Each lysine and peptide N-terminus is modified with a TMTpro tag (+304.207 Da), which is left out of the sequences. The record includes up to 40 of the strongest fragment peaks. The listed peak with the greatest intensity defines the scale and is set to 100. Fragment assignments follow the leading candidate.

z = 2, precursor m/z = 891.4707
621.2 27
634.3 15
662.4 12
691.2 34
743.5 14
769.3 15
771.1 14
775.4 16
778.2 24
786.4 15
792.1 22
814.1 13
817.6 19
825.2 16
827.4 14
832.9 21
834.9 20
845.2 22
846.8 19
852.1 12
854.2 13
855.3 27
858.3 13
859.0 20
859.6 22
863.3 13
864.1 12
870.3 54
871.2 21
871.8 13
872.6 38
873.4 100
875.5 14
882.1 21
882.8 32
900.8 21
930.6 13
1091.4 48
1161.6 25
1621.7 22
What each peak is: nothing assigned
Candidate: none found
Observed mass: 1780.927 Da

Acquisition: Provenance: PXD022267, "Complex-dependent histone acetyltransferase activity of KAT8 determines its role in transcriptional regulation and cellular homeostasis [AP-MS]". The sample was prepared from Homo sapiens. Sample conditions: strain: THP-1; material: cells, anti-FLAG immunoprecipitate; treatment: anti-FLAG pull-down; mixed bait: parental, FLAG-KANSL2, FLAG-KANSL3, FLAG-KAT8. Digested with trypsin. Mass spectrometer: Orbitrap Fusion Lumos. Fragmentation method: CID. Fragment tolerance: 0.5 m/z.